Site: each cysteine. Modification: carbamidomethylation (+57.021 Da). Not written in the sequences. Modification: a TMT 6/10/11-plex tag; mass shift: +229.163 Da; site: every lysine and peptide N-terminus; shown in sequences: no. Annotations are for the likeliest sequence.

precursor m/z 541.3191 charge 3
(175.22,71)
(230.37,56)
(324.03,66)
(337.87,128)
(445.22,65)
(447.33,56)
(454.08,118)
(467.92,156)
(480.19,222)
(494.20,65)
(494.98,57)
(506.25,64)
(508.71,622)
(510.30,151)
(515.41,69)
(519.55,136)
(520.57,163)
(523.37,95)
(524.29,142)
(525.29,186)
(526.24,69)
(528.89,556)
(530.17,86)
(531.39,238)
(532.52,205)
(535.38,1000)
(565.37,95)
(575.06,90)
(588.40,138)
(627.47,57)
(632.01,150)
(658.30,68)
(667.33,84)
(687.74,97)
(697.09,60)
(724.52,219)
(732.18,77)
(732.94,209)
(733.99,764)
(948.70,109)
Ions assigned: 175.22 [y_1], 447.33 [y_4], 575.06 [y_5], 948.70 [y_8], 337.87 [b_2^2+], 467.92 [b_4^2+], 524.29 [b_5^2+], 588.40 [b_6^2+], 632.01 [b_7^2+], 667.33 [b_8^2+], 724.52 [b_9^2+], 515.41 [b_5-H2O^2+], 658.30 [b_8-H2O^2+], 535.38 [prec-H2O^3+]
Possible peptides:
* KSPYIQSANR: 0.99
PTMs: only the fixed ones; Formula: C66[13C]8H122N18[15N]2O20; Theoretical neutral mass: 1620.9353 Da; Precursor error: +0.1 ppm; Explained intensity: 35%; Bond coverage: 7 of 9; Protein: Tubulin gamma chain (PAPYR_7514, A0ABQ8UFI4); Precursor neutral mass: 1620.935 Da; Stretches of unproven order: K1-S2, P3-Y4

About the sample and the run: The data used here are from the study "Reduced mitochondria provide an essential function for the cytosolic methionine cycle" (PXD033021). Sample origin: Paratrimastix pyriformis. Experimental condition: material: cells; tmt channels: differential centrifugation subcellular fractions (LOPIT). The protease here was trypsin. Tandem mass spectra were obtained on Orbitrap Fusion by means of CID fragmentation. Low-resolution MS/MS; allow 0.5 m/z on fragment masses.